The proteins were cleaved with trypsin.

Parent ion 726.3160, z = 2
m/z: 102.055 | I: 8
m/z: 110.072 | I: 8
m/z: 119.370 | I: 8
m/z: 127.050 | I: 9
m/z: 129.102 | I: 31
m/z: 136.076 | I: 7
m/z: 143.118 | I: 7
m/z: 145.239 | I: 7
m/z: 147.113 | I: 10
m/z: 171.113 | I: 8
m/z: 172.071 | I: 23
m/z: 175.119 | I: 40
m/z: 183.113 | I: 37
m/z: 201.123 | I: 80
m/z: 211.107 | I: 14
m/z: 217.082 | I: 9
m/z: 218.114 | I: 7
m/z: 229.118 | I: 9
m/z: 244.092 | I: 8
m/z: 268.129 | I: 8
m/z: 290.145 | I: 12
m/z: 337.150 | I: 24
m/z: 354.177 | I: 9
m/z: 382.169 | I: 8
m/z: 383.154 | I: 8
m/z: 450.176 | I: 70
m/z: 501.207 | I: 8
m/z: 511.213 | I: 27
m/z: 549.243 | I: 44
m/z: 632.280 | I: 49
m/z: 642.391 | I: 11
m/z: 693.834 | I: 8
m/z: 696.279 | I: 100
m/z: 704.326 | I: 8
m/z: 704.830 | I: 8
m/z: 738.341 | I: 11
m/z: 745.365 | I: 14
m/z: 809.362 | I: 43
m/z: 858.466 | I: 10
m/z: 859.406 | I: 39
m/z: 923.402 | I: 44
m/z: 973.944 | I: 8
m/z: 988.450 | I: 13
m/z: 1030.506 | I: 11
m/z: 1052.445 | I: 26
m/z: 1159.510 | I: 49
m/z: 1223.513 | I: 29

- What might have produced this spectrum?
  1. EVGNDQIM[Oxidation]VC[Carbamidomethyl]DR: 0.99

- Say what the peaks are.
  102.055 -> a1; 172.071 -> int. GN; 175.119 -> y1; 201.123 -> a2; 211.107 -> b2-H2O; 229.118 -> b2; 244.092 -> int. DQ; 268.129 -> b3-H2O; 290.145 -> y2; 382.169 -> b4-H2O; 383.154 -> b4-NH3; 450.176 -> y3; 549.243 -> y4; 632.280 -> y5-CH4SO; 696.279 -> y5; 738.341 -> b7-H2O; 745.365 -> y6-CH4SO; 809.362 -> y6; 988.450 -> y8-CH4SO; 1052.445 -> y8; 1159.510 -> y10-CH4SO; 1223.513 -> y10